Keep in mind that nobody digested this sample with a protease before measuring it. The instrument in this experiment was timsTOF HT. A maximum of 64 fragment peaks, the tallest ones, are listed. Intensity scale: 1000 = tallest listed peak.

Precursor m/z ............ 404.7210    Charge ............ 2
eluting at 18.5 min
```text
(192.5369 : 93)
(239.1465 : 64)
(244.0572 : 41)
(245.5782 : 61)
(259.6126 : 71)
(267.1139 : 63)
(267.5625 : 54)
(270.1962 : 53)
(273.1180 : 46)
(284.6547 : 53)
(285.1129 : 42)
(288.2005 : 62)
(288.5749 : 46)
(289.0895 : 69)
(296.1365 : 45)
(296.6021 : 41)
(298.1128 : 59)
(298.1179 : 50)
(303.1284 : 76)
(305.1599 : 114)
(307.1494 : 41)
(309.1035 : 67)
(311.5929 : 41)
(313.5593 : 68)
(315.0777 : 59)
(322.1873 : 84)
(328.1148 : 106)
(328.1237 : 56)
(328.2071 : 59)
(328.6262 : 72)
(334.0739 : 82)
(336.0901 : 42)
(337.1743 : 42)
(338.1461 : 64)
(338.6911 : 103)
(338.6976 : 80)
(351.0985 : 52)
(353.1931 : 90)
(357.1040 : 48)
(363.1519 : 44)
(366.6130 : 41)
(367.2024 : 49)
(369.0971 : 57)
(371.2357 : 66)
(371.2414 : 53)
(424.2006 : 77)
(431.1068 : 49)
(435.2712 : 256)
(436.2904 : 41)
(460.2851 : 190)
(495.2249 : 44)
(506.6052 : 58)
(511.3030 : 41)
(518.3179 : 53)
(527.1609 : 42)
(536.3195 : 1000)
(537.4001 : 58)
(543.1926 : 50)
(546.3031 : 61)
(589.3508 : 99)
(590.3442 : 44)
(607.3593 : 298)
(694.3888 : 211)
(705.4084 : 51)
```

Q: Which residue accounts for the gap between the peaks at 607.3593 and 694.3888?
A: The distance between the peaks is 87.0295, which fits the residue mass of serine (S), 87.0320.

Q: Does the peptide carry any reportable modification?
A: No reportable modification.

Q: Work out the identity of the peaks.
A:
y2 +RF: 322.1873
y3 +I: 435.2712
y4 +T: 536.3195
y5 +A: 607.3593
y6 +S: 694.3888
b4: 273.1180
y2-NH3: 305.1599
y5-H2O: 589.3508
y6-H2O++: 338.6911
y7-H2O++: 367.2024
int(TIR): 371.2414

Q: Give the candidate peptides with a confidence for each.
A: GGSATIRF 98%

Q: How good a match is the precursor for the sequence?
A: The calculated value is m/z 404.7192, and the resulting error is +4.4 ppm.

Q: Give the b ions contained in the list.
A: b4.

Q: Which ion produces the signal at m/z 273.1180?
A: What appears at m/z 273.1180 is b4, namely the first 4 residues (GGSA), charge 1+.

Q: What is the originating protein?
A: Tether containing UBX domain for GLUT4 (Aspscr1, Q8VBT9), residues 163 to 170.